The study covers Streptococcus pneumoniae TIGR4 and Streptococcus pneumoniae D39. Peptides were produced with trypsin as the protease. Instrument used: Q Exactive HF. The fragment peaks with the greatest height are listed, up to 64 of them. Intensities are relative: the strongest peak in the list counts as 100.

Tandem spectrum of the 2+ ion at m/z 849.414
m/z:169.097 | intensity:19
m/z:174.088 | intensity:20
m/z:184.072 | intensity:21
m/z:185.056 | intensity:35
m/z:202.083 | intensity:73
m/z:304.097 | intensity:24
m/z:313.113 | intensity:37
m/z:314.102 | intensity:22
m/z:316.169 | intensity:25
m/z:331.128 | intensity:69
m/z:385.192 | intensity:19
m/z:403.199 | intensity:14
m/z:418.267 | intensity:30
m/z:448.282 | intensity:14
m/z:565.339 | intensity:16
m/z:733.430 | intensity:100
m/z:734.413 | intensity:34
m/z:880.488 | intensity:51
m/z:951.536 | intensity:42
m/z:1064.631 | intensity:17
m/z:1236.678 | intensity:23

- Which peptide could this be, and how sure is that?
  NSEMGDIAFPAFSLAK
Reliability: confident, 99%

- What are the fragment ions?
  * 169.097 = internal PA
* 174.088 = a2
* 184.072 = b2-H2O
* 185.056 = b2-NH3
* 202.083 = b2
* 304.097 = internal MGD
* 313.113 = b3-H2O
* 314.102 = b3-NH3
* 316.169 = internal AFP
* 331.128 = b3
* 403.199 = internal PAFS
* 418.267 = y4
* 565.339 = y5
* 733.430 = y7
* 880.488 = y8
* 951.536 = y9
* 1064.631 = y10
* 1236.678 = y12

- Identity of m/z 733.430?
  The peak at m/z 733.430 comes from y7, that is, the last 7 residues (PAFSLAK), charge 1+.